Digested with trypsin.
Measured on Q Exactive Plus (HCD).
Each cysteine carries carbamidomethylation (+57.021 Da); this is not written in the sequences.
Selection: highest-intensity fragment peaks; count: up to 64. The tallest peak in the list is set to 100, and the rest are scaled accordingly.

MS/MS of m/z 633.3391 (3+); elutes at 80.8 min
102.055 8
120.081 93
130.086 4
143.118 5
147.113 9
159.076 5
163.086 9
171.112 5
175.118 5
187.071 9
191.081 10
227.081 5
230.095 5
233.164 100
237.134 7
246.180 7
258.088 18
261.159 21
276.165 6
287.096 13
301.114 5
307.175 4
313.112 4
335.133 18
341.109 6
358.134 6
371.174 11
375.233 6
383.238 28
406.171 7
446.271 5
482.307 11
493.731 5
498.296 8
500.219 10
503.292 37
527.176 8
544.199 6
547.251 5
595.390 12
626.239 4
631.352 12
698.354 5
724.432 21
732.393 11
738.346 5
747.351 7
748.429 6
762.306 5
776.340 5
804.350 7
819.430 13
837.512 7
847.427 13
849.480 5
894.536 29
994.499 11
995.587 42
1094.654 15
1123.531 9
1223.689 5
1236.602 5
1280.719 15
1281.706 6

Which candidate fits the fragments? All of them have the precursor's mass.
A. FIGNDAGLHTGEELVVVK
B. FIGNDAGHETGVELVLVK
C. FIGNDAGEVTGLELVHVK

Answer: C
Matches among the b and y ions: 7 for A, 7 for B and 17 for C.

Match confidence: 99%
Peak identities:
147.113: y1
246.180: y2
383.238: y3
482.307: y4
595.390: y5
724.432: y6
837.512: y7
894.536: y8
995.587: y9
498.296: y9++
1094.654: y10
1223.689: y11
1280.719: y12
819.430: y16++
261.159: b2
547.251: b5
804.350: b8
130.086: y1-NH3
233.164: a2
143.118: int. IG-CO
159.076: int. TG
171.112: int. IG
187.071: int. DA
237.134: int. VH
287.096: int. GND
301.114: int. NDA
358.134: int. GNDA
102.055: imm(E)
120.081: imm(F)